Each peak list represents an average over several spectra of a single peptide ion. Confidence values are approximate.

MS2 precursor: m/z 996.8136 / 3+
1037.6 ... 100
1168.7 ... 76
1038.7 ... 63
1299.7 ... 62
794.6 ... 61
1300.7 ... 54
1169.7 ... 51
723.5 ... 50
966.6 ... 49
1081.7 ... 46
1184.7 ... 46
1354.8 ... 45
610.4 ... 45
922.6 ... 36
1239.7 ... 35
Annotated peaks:
  610.4 y5
  723.5 y6 +L
  794.6 y7 +A
  966.6 y9 +TA
  1081.7 y10 +D
  1168.7 y11 +S
  1239.7 y12 +A
  1354.8 y13 +D
  1037.6 b9
  1184.7 b10 +F
  1299.7 b11 +D
  1038.7 b9 iso1
  1169.7 y11 iso1
  1300.7 b11 iso1
Potential peptides:
#1 DFPDRPPLVFDYTADASDTAALQYTAK (prob. 90%)
Matched intensity: 96% | Backbone bonds with an ion: 11 of 26 | Stretches of unproven order: D1-V9, Y12-A14, T19-A20, Q23-K27

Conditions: Organism: Zea mays. Acquired with HCD fragmentation. Fragment m/z values are accurate only to about 0.5.